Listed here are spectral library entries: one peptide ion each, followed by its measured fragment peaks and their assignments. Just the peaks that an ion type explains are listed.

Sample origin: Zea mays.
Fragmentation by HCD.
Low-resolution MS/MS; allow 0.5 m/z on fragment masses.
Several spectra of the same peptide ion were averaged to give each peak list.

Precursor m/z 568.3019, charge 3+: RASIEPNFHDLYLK
136.06 → 16 Y immonium; 147.21 → 23 y1; 212.19 → 8 y3(2+); 260.25 → 9 y2; 315.26 → 4 b3; 394.99 → 10 y6(2+); 400.34 → 11 a4; 423.40 → 4 y3; 428.38 → 18 b4; 468.43 → 5 y7(2+)
527.04 → 9 b9(2+); 529.42 → 19 a5; 536.49 → 7 y4; 540.45 → 4 b5-NH3; 557.45 → 62 b5; 558.39 → 15 b5 M+1; 574.08 → 10 y9(2+); 584.53 → 100 b10(2+); 641.14 → 51 b11(2+); 651.47 → 12 y5
652.47 → 5 y5 M+1; 722.69 → 16 b12(2+); 768.51 → 27 b7; 769.49 → 14 b7 M+1; 788.54 → 15 y6; 789.52 → 8 y6 M+1; 915.59 → 17 b8; 916.55 → 9 b8 M+1; 935.60 → 7 y7; 1146.64 → 4 y9
Probability correct: 99%

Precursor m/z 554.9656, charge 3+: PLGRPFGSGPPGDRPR
175.16 → 10 y1; 183.23 → 15 a2; 211.19 → 4 b2; 214.80 → 31 y3(2+); 254.24 → 5 y2-H2O; 272.21 → 9 y2; 349.42 → 4 y6(2+); 411.37 → 4 y3-NH3; 424.36 → 8 b4; 426.40 → 8 y8(2+) or b9-H2O(2+)
428.36 → 7 y3; 435.47 → 7 b9(2+); 469.98 → 100 y9(2+); 543.33 → 7 y4; 620.54 → 30 y12(2+); 651.37 → 6 b6-NH3; 680.49 → 15 y6-NH3; 681.42 → 5 y6-NH3 M+1; 697.50 → 19 y6 or a7; 726.83 → 7 y14(2+)
812.54 → 3 b8; 841.55 → 30 a9; 869.52 → 23 b9; 870.52 → 11 b9 M+1; 938.58 → 8 y9; 1235.69 → 13 b13; 1236.69 → 9 b13 M+1
Probability correct: 99%